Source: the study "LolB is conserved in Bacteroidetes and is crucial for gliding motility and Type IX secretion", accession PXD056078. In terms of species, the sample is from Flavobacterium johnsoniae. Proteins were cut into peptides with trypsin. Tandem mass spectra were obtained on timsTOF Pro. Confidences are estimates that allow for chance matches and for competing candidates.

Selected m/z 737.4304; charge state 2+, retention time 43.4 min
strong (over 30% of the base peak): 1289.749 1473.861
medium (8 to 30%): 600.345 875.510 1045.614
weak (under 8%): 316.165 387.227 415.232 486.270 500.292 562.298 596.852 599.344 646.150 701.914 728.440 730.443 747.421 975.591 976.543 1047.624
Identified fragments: y6 at 600.345, y7 at 728.440, y8 at 875.510, y10 at 1045.614, y11^2+ at 596.852, y12 at 1289.749, y13^2+ at 701.914, b5 at 500.292, y5-NH3 at 486.270, precursor at 1473.861, PFA internal at 316.165, PFAV internal at 415.232
Top hit: AIPFAVFKPTGLGR [99%]
Modifications: none; Formula: C71H112N18O16; Theoretical neutral mass: 1472.8504 Da; Precursor mass error: -2.8 ppm; Explained intensity: 93%; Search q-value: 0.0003; Precursor neutral mass: 1472.846 Da; Order taken from the database: P9-R14